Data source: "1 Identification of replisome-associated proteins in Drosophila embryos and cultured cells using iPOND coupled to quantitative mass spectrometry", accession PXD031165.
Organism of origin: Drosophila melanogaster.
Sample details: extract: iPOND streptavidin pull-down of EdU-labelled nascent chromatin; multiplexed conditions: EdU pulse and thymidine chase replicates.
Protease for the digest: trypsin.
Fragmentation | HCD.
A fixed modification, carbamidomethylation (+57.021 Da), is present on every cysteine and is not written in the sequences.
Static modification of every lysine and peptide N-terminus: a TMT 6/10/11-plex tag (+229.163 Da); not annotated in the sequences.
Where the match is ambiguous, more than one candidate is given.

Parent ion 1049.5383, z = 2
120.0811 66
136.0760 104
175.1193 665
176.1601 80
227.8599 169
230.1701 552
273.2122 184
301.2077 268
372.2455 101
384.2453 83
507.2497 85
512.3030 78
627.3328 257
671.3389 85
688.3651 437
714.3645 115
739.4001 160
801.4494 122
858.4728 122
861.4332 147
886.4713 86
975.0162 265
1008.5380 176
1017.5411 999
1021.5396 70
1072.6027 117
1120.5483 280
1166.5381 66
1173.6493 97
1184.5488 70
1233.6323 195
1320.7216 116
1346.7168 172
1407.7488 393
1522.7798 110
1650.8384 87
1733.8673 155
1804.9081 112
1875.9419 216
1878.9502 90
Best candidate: AM[Oxidation]QDSFTSAIIPLSTDR
Reliability: 99%
Modifications: oxidation on M2; Chemical formula: C87[13C]4H149N22[15N]O31S; Calculated monoisotopic mass: 2097.0615 Da; Error: +0.3 ppm; Explained intensity: 76%; Protein match: LD44914p (Dmel\CG1635, Q95TK5); Residues: 98-114; Stretches of unproven order: S8-A9, P12-D16
Fragment matches:
120.0811 66 F immonium
136.0760 104 unassigned
175.1193 665 y_1
176.1601 80 unassigned
227.8599 169 unassigned
230.1701 552 intact tag
273.2122 184 a_1
301.2077 268 b_1
372.2455 101 unassigned
384.2453 83 b_2-CH4SO
507.2497 85 unassigned
512.3030 78 b_3-CH4SO
627.3328 257 b_4-CH4SO
671.3389 85 y_6-NH3
688.3651 437 y_6
714.3645 115 b_5-CH4SO
739.4001 160 unassigned
801.4494 122 y_7
858.4728 122 unassigned
861.4332 147 b_6-CH4SO
886.4713 86 unassigned
975.0162 265 unassigned
1008.5380 176 unassigned
1017.5411 999 parent-CH4SO++
1021.5396 70 unassigned
1072.6027 117 y_10
1120.5483 280 b_9-CH4SO
1166.5381 66 b_9-H2O
1173.6493 97 y_11
1184.5488 70 b_9
1233.6323 195 b_10-CH4SO
1320.7216 116 y_12
1346.7168 172 b_11-CH4SO
1407.7488 393 y_13
1522.7798 110 y_14
1650.8384 87 y_15
1733.8673 155 y_16-CH4SO
1804.9081 112 unassigned
1875.9419 216 unassigned
1878.9502 90 unassigned